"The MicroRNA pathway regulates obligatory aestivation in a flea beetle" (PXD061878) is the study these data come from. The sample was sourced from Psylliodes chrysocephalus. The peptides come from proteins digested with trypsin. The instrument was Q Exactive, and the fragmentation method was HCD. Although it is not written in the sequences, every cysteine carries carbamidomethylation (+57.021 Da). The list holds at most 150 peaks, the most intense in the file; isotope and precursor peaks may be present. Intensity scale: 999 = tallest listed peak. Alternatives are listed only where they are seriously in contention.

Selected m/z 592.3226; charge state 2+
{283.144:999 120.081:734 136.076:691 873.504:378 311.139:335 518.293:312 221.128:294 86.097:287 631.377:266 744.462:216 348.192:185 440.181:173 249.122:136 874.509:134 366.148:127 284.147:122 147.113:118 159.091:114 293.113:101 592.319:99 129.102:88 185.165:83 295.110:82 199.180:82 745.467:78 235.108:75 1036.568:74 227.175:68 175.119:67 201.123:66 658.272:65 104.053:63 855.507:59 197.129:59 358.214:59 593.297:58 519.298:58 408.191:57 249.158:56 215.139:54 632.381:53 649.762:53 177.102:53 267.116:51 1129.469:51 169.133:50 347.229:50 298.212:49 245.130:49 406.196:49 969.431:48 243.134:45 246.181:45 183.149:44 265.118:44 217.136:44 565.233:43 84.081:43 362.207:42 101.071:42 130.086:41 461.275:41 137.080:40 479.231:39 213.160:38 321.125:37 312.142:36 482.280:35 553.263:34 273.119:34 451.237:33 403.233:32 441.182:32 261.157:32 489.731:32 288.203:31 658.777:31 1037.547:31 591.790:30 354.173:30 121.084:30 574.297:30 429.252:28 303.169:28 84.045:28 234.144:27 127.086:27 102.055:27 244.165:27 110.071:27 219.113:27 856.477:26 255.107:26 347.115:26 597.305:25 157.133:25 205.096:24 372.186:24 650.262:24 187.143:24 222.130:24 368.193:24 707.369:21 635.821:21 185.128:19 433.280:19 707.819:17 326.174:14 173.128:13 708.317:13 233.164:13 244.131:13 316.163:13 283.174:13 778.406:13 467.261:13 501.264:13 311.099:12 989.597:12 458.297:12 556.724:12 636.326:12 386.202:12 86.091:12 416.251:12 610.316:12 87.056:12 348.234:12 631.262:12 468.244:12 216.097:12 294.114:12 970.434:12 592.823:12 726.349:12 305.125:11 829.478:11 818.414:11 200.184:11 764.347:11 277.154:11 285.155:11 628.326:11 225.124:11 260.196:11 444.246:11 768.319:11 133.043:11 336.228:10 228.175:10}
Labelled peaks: 147.113 is y_1, 246.181 is y_2, 347.229 is y_3, 461.275 is y_4, 518.293 is y_5, 631.377 is y_6, 744.462 is y_7, 873.504 is y_8, 1036.568 is y_9, 311.139 is b_2, 440.181 is b_3, 553.263 is b_4, 129.102 is y_1-H2O, 130.086 is y_1-NH3, 444.246 is y_4-NH3, 501.264 is y_5-NH3, 856.477 is y_8-NH3, 283.144 is a_2, 592.319 is prec²⁺, 173.128 is TV-CO internal, 199.180 is LL-CO internal, 201.123 is TV internal, 215.139 is EL-CO internal, 216.097 is NT internal, 225.124 is EL-H2O internal, 227.175 is LL internal, 243.134 is EL internal, 255.107 is GNT-H2O internal, 265.118 is YE-CO internal, 273.119 is GNT internal, 285.155 is LGN internal, 293.113 is YE internal, 372.186 is GNTV internal, 386.202 is LGNT internal, 406.196 is YEL internal, 84.045 is imm. E-H2O, 84.081 is imm. K-NH3, 86.097 is imm. L/I, 87.056 is imm. N, 102.055 is imm. E, 120.081 is imm. F, 136.076 is imm. Y, 121.084 is imm. F 13C, 137.080 is imm. Y 13C, 200.184 is LL-CO internal 13C, 284.147 is a_2 13C, 294.114 is YE internal 13C, 312.142 is b_2 13C, 348.234 is y_3 13C, 441.182 is b_3 13C, 519.298 is y_5 13C, 592.823 is prec²⁺ 13C, 632.381 is y_6 13C, 745.467 is y_7 13C, 874.509 is y_8 13C
Candidates, best first:
* FYELLGNTVK, 99%
Elemental formula: C56H86N12O16 | Theoretical neutral mass: 1182.6285 Da | Precursor mass error: +1.8 ppm | Explained intensity: 64% | Observed mass: 1182.631 Da | Residues whose order the peaks leave open: none